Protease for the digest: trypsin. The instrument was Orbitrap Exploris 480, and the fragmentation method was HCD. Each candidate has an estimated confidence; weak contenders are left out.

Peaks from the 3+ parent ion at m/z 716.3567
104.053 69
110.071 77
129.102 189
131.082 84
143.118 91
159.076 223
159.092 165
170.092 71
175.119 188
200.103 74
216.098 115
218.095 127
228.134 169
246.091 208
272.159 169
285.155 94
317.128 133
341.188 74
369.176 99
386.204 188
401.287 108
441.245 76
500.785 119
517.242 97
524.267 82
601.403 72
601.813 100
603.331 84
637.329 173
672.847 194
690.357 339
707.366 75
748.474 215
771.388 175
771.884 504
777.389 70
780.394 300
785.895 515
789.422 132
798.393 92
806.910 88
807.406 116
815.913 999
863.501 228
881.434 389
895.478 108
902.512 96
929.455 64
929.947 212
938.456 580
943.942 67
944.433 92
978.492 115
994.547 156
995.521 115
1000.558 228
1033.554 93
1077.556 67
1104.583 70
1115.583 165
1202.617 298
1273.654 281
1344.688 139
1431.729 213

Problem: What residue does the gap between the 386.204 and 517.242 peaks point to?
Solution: The gap equals 131.038 and corresponds to methionine (M), which has a residue mass of 131.040.

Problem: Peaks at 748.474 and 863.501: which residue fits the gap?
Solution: The interval measures 115.027 and matches aspartate (D), residue mass 115.027.

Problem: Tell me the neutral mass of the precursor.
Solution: (m/z − 1.00728) × 3 = 2146.048 Da.

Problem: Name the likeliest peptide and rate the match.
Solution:
* TGINMAQSAASDHDFTVLIR: 0.99

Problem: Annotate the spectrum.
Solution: y1 = 175.119, y3 = 401.287, y5 = 601.403, y6 = 748.474, y7 = 863.501, y8 = 1000.558, y8++ = 500.785, y9 = 1115.583, y10 = 1202.617, y10++ = 601.813, y11 = 1273.654, y11++ = 637.329, y12 = 1344.688, y12++ = 672.847, y13 = 1431.729, y14++ = 780.394, y15++ = 815.913, y16++ = 881.434, y17++ = 938.456, b2 = 159.076, b3 = 272.159, b4 = 386.204, b5 = 517.242, y13-H2O++ = 707.366, y14-H2O++ = 771.388, y14-NH3++ = 771.884, y15-H2O++ = 806.910, y15-NH3++ = 807.406, y17-H2O++ = 929.455, y17-NH3++ = 929.947, b4-NH3 = 369.176, a2 = 131.082, internal AQ = 200.103, internal NM-CO = 218.095, internal IN = 228.134, internal NM = 246.091, internal GIN = 285.155, internal NMA = 317.128, imm. M = 104.053, imm. H = 110.071
Further peaks fit a co-eluting peptide: TNLAMLVPPASYR [z=2] - b2 = 216.098, y6 = 690.357, y7 = 789.422, y8 = 902.512, y9 = 1033.554, y10 = 1104.583